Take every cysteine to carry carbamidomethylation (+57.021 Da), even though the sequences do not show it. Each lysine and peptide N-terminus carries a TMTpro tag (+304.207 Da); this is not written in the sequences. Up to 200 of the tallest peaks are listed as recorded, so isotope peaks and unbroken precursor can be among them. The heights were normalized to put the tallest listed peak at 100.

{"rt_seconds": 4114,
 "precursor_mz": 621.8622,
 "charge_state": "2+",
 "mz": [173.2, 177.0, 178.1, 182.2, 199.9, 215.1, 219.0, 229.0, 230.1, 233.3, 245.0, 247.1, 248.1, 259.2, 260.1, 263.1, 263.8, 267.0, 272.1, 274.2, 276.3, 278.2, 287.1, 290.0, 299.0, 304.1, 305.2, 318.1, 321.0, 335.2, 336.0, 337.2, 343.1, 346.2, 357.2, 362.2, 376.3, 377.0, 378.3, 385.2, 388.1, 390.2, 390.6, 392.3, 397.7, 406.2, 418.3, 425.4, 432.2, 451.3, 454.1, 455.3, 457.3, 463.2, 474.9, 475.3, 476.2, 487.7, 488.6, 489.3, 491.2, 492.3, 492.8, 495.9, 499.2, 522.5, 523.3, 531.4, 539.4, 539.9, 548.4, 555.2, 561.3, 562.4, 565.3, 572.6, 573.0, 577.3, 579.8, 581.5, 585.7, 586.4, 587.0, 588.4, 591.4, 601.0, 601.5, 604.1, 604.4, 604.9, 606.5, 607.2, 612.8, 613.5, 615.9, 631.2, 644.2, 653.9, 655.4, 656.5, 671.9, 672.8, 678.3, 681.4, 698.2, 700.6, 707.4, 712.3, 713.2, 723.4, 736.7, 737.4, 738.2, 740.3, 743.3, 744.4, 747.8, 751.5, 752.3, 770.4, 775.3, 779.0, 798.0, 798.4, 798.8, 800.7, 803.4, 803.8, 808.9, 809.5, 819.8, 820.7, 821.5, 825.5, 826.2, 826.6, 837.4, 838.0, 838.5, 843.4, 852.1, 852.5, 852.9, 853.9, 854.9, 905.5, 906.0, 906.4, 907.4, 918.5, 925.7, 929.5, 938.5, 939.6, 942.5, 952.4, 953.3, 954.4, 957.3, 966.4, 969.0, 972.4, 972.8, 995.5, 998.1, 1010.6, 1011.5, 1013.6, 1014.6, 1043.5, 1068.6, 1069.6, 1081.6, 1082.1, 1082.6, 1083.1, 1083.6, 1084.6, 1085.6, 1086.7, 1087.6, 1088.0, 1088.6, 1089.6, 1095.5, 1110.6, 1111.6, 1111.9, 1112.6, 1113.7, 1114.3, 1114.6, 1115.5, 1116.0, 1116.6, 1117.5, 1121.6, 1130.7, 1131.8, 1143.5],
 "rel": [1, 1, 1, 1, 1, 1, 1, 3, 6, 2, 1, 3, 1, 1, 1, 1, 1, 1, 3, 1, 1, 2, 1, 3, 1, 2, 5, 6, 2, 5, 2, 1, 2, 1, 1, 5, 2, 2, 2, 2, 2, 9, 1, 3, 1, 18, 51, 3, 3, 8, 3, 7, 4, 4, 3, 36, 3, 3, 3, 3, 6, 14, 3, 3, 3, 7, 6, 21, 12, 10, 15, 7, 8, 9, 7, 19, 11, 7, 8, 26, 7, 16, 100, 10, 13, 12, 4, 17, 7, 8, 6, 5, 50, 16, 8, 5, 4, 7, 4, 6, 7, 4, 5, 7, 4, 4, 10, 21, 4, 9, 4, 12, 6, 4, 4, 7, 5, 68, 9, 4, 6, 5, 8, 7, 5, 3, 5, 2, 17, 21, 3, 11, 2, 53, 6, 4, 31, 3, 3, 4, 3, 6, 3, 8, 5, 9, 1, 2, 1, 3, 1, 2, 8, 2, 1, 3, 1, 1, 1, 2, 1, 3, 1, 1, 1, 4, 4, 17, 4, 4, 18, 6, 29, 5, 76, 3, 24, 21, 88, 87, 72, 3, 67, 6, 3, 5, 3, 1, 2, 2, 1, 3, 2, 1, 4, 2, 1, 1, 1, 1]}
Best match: LLGYPGYR
P(correct): 98%
Mods: only the fixed ones
Chemical formula: C53[13C]7H92N12[15N]2O14
Mass error: +0.4 ppm
Intensity explained: 22%
Bond coverage: 6 of 7
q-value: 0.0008
Ion assignments: 492.3 = y(4) | 655.4 = y(5) | 712.3 = y(6) | 825.5 = y(7) | 418.3 = b(1) | 531.4 = b(2) | 588.4 = b(3) | 751.5 = b(4) | 905.5 = b(6) | 1068.6 = b(7) | 475.3 = y(4)-NH3 | 390.2 = a(1) | 612.8 = precursor-H2O^2+ | 476.2 = y(4)-NH3 M+1 | 713.2 = y(6) M+1 | 752.3 = b(4) M+1 | 1069.6 = b(7) M+1

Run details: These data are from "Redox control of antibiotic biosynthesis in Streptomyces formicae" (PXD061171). Source species: Streptomyces formicae. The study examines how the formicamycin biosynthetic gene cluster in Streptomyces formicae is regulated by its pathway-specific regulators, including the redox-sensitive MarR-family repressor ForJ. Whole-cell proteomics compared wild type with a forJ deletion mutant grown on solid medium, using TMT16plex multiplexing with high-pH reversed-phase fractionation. Sample conditions: material: whole-cell biomass; medium: SFM agar; time: 5 days growth. The digestion used trypsin. Data were collected with CID fragmentation on Orbitrap Eclipse. The fragment scans are low resolution (about ±0.5 m/z).